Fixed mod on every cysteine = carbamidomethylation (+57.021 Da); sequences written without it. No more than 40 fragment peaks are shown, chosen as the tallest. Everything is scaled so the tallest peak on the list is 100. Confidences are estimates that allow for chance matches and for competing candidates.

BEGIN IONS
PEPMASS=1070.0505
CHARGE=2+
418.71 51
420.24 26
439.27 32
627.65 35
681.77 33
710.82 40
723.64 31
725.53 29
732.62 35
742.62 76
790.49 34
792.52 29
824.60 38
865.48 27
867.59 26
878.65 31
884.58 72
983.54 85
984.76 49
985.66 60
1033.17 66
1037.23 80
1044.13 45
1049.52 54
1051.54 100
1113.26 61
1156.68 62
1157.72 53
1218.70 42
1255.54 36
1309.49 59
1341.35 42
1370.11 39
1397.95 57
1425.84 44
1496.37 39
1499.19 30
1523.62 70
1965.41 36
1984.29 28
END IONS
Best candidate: AVVSQAWREEVAAPGAVGGER
Assignment confidence: very likely
Modified residues: none; Error: -0.2 ppm; Share of listed intensity explained: 28%; Cleavages seen: 5 of 20; Protein: Protein FAM83H (FAM83H, Q6ZRV2); Protein positions: 763-783; Protein's organism: Homo sapiens; Precursor neutral mass: 2138.086 Da; Residues whose order the peaks leave open: A1-A6, R8-E10, A12-E20
Explained peaks: 725.53 (b_7-NH3 or y_8-NH3) | 742.62 (y_8 or b_7) | 792.52 (y_15(2+)) | 867.59 (y_10-NH3) | 884.58 (y_10) | 983.54 (y_11) | 1156.68 (b_10) | 1157.72 (b_10 M+1) | 1397.95 (y_14) | 1965.41 (b_20)

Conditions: Sample: Homo sapiens. Sample conditions: strain: MCF-7; material: cells; extract: immunoprecipitate, in-gel trypsin digest. The peptides result from digestion with trypsin. Low-resolution MS/MS; allow 0.5 m/z on fragment masses.